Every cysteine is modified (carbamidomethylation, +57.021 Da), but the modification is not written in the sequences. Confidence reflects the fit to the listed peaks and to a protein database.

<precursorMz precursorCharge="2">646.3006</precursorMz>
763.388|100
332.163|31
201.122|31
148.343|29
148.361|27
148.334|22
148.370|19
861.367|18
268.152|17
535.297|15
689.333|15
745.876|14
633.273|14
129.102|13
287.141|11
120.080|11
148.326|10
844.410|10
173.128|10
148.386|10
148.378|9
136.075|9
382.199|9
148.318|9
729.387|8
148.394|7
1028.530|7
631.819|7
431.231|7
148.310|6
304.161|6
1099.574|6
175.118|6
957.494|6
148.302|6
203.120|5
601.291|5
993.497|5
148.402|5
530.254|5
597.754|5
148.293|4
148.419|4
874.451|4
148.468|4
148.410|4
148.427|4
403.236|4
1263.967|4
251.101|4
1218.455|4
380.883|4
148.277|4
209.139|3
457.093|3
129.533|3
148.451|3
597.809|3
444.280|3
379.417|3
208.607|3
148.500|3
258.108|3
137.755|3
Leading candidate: SIMVPMPPPS[Phospho]R
P(correct): 0.99
PTMs: phosphorylation on S10; Molecular formula: C53H91N14O17PS2; Theoretical neutral mass: 1290.5866 Da; Precursor error: +0.1 ppm; Share of listed intensity explained: 41%; Observed mass: 1290.587 Da
Peak labels: 763.39 is y(7)-H3PO4+, 332.16 is b(3)+, 201.12 is b(2)+, 861.37 is y(7)+, 268.15 is y(5)-H3PO4++, 535.30 is y(5)-H3PO4+, 633.27 is y(5)+, 173.13 is a(2)+, 382.20 is y(7)-H3PO4++, 431.23 is b(4)+, 175.12 is y(1)+, 993.50 is y(9)-H3PO4+, 403.24 is a(4)+

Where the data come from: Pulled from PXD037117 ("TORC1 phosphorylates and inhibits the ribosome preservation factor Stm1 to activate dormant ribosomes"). The study covers Saccharomyces cerevisiae and Homo sapiens. Tandem mass spectra were obtained on Orbitrap Fusion Lumos.